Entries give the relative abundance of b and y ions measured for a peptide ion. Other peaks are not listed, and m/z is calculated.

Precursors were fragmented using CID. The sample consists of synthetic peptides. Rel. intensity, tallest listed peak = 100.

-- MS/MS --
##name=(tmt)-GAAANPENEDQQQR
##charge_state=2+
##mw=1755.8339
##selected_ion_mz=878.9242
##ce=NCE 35
#MZ|norm. int.|label
287.192|9|b1
303.178|2|y2
358.229|21|b2
429.266|33|b3
431.236|3|y3
500.303|37|b4
559.295|99|y4
614.346|100|b5
674.322|22|y5
711.399|4|b6
803.364|6|y6
840.441|28|b7
917.407|29|y7
954.484|10|b8
1046.450|4|y8
1083.527|22|b9
1143.503|92|y9
1198.554|93|b10
1257.545|28|y10
1326.612|8|b11
1328.583|20|y11
1399.620|14|y12
1454.671|7|b12
1470.657|6|y13
1582.729|10|b13

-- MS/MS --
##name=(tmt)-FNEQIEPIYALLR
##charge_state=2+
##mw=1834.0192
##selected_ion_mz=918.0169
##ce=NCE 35
#MZ|norm. int.|label
377.239|14|b1
401.287|2|y3
472.324|5|y4
491.282|15|b2
544.329|6|y9++
620.324|36|b3
635.388|8|y5
748.383|44|b4
845.524|96|y7
861.467|38|b5
974.567|36|y8
990.509|100|b6
1087.562|31|b7
1200.646|20|b8
1215.710|35|y10
1344.752|16|y11
1363.710|9|b9
1434.747|11|b10
1458.795|33|y12
1547.831|10|b11
1660.915|15|b12

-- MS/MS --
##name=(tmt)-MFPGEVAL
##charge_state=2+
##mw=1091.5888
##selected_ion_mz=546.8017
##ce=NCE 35
#MZ|norm. int.|label
203.139|36|y2
508.279|36|b2
585.324|36|y6
791.396|82|b5
890.464|100|b6
961.501|18|b7